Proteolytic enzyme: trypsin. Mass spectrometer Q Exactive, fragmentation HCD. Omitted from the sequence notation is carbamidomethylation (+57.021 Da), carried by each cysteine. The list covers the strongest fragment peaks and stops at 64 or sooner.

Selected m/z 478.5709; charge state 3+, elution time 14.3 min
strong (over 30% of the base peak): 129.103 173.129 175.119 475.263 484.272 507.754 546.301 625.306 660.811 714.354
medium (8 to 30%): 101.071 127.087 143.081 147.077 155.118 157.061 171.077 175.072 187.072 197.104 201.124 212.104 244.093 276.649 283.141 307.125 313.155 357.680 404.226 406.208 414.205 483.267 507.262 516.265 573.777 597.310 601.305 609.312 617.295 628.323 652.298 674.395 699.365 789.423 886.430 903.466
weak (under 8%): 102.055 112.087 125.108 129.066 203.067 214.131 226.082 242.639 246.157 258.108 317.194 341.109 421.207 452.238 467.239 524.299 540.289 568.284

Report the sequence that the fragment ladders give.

With a charge of 3+, the precursor at m/z 478.5709 amounts to 1432.691 Da as a neutral molecule.

y series, reading in from the C-terminus, initial value water plus a proton (19.018):
y1 175.119: +156.101 = R
y2 246.157: +71.038 = A
y3 317.194: +71.037 = A
y4 404.226: +87.032 = S
y5 475.263: +71.037 = A
y6 546.301: +71.038 = A
y7 674.395: +128.094 = K
y8 789.423: +115.028 = D
y9 903.466: +114.043 = N
MH+ - last y ion: 530.23 = a gap of unknown composition

From these steps alone: (530.23 Da)NDKAASAAR.

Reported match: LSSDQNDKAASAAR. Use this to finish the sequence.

530.23 Da is LSSDQ, whose residues add up to 530.234.
The whole peptide comes to 1432.691 Da, against 1432.691 measured.

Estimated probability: 99%
Peak labels: y1+ = 175.119; y2+ = 246.157; y3+ = 317.194; y4+ = 404.226; y5+ = 475.263; y6+ = 546.301; y7+ = 674.395; y8+ = 789.423; y9+ = 903.466; y9++ = 452.238; y10++ = 516.265; y11++ = 573.777; y12++ = 617.295; y13++ = 660.811; b2+ = 201.124; y10-H2O++ = 507.262; y10-NH3++ = 507.754; y13-NH3++ = 652.298; a2+ = 173.129; int AA = 143.081; int SS-CO = 147.077; int SS-H2O = 157.061; int SS = 175.072; int SD = 203.067; int DQ = 244.093; imm(Q) = 101.071; imm(R-NH3) = 112.087